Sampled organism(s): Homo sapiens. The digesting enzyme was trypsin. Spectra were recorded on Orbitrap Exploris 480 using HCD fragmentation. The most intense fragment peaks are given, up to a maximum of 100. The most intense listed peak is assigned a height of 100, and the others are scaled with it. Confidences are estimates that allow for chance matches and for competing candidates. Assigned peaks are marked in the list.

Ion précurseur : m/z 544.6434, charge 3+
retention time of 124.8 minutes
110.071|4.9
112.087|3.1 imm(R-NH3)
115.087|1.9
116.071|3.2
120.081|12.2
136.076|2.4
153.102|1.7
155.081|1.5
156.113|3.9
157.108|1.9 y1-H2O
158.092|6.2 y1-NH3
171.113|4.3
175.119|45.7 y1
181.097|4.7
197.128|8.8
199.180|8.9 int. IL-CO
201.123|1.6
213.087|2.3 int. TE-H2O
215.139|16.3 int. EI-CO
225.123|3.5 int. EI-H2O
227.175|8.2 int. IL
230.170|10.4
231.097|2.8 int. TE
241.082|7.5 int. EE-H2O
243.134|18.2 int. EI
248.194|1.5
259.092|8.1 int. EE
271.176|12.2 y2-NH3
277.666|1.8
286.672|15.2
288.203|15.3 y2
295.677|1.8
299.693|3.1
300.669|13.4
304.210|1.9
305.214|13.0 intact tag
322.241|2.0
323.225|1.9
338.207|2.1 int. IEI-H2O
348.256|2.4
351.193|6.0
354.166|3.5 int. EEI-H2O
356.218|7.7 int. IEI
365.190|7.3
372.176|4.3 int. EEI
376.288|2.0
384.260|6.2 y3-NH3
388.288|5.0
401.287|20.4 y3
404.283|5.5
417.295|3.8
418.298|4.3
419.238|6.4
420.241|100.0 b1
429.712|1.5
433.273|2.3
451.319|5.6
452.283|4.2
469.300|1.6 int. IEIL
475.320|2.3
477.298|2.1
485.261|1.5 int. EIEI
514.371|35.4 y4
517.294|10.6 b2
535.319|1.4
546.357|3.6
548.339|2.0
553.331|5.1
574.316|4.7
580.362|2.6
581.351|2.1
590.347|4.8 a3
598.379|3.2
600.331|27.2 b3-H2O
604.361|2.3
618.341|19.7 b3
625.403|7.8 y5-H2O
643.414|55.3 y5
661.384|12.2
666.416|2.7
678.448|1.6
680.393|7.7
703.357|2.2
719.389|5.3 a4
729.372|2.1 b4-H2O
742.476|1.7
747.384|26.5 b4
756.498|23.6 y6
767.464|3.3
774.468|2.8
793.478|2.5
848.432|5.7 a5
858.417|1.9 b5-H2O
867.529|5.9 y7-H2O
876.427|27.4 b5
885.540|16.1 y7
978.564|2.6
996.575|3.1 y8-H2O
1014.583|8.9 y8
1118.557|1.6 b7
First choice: (+304.21)-DPTEEIEILLR
Confidence: very high
Close rivals: none
Modifications: a TMTpro tag on the N-terminus
Chemical formula: C66[13C]7H123N15[15N]2O24
Explained intensity: 72%
Protein match: Ribosomal protein S6 kinase alpha-3 (RPS6KA3, P51812)